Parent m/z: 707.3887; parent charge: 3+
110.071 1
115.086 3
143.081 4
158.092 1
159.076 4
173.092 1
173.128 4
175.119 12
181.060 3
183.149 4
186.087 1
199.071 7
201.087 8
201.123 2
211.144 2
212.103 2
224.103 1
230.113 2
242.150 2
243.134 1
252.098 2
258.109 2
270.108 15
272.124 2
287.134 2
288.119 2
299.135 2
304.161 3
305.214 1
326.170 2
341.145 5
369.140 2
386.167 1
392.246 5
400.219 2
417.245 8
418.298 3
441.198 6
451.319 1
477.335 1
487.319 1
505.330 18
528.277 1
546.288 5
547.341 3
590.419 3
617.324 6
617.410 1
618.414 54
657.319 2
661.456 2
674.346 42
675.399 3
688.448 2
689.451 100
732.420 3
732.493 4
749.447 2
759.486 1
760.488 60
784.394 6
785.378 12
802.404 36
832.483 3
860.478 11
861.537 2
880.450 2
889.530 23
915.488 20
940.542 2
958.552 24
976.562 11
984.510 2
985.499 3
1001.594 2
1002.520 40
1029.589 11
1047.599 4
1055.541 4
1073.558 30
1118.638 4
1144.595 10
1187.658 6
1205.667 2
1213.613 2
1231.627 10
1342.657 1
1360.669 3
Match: [TMTpro]-SLLAAESAASLQGAELER
Confidence: confident, 99%
Mods: a TMTpro tag on the N-terminus
Precursor mass error: -0.1 ppm
Share of listed intensity explained: 90%
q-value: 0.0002
Organism: Rattus norvegicus
Peaks accounted for:
689.451  b4
760.488  b5
618.414  b3
674.346  y6
1002.520  y9
802.404  y7
1073.558  y10
958.552  b7-H2O
889.530  b6
915.488  y8
505.330  b2
270.108  internal AES-H2O
175.119  y1
785.378  y7-NH3
976.562  b7
1029.589  b8-H2O
1231.627  y12
1144.595  y11
201.087  internal AE
417.245  y3
784.394  y7-H2O
1187.658  b10-H2O
617.324  y5
392.246  b1
546.288  y4
159.076  internal SA
1055.541  y10-H2O
143.081  internal AA
1047.599  b8
1118.638  b9
173.128  internal SL-CO
732.493  a5
304.161  y2
1360.669  y13
115.086  internal AA-CO
985.499  y9-NH3
590.419  a3
272.124  internal AAE
1213.613  y12-H2O
212.103  internal SAA-H2O
258.109  internal GAE
230.113  internal SAA
657.319  y6-NH3
288.119  internal AES
287.134  y2-NH3
1205.667  b10
400.219  y3-NH3
661.456  a4
861.537  a6
201.123  internal SL
242.150  internal LQ
984.510  y9-H2O
305.214  whole tag
186.087  internal QG
173.092  internal AE-CO
477.335  a2
158.092  y1-NH3
243.134  internal EL
1342.657  y13-H2O
386.167  internal QGAE
528.277  y4-H2O
487.319  b2-H2O

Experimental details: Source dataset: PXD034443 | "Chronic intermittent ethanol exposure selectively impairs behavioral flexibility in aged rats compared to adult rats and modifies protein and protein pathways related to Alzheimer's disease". Origin (species): Rattus norvegicus. The sample: material: hippocampus; time: aged (70 weeks old at start); tmt mix: ethanol gavage and water gavage rats; fraction: 22. Protein digestion was performed with trypsin. The mass spectrometer was Q Exactive HF.